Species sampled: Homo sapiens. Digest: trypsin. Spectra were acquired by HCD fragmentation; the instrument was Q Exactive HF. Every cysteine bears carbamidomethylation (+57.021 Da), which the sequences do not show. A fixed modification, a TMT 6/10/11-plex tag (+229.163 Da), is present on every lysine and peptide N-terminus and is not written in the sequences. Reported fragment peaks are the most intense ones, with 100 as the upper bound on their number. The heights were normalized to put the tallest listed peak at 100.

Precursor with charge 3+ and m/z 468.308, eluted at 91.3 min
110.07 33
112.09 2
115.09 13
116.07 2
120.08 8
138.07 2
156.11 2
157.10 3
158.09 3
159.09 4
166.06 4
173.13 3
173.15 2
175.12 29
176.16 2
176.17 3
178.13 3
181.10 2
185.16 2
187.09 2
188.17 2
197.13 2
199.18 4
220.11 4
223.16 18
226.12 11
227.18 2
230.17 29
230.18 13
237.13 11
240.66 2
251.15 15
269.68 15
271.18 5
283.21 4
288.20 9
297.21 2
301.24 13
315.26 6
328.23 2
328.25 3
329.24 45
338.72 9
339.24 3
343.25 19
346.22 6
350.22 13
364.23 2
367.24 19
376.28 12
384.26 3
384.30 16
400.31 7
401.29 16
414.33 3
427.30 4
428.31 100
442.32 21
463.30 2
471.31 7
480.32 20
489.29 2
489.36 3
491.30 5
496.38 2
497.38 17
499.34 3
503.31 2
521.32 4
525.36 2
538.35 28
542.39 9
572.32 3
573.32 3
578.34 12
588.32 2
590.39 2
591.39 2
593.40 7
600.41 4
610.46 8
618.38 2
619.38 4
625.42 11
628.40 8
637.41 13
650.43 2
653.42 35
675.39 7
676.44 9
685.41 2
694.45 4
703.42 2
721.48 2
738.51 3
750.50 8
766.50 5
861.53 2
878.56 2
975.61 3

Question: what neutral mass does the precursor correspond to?
It is 1401.902 Da, since (m/z − 1.00728) × 3 gives that value.

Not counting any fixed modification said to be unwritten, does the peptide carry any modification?
None.

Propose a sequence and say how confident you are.
  VVPQLVHILR (prob. 0.99)

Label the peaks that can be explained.
110.07 = immonium H, 112.09 = immonium R-NH3, 158.09 = y_1-NH3+, 175.12 = y_1+, 197.13 = int(VP), 199.18 = int(IL-CO), 223.16 = int(HI-CO), 226.12 = int(PQ), 227.18 = int(IL), 230.17 = whole tag, 237.13 = int(VH), 251.15 = int(HI), 269.68 = y_4++, 271.18 = y_2-NH3+, 288.20 = y_2+, 301.24 = a_1+, 329.24 = b_1+, 350.22 = int(LVH), 364.23 = int(HIL), 367.24 = y_6-NH3++, 384.26 = y_3-NH3+, 400.31 = a_2+, 401.29 = y_3+, 428.31 = b_2+, 463.30 = int(LVHI), 521.32 = y_4-NH3+, 525.36 = b_3+, 538.35 = y_4+, 625.42 = a_4+, 637.41 = y_5+, 653.42 = b_4+, 738.51 = a_5+, 750.50 = y_6+, 766.50 = b_5+, 861.53 = y_7-NH3+, 878.56 = y_7+, 975.61 = y_8+

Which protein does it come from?
AP-1 complex subunit gamma-like 2 (AP1G2, O75843), residues 216 to 225.

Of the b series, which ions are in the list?
b1, b2, b3, b4 and b5.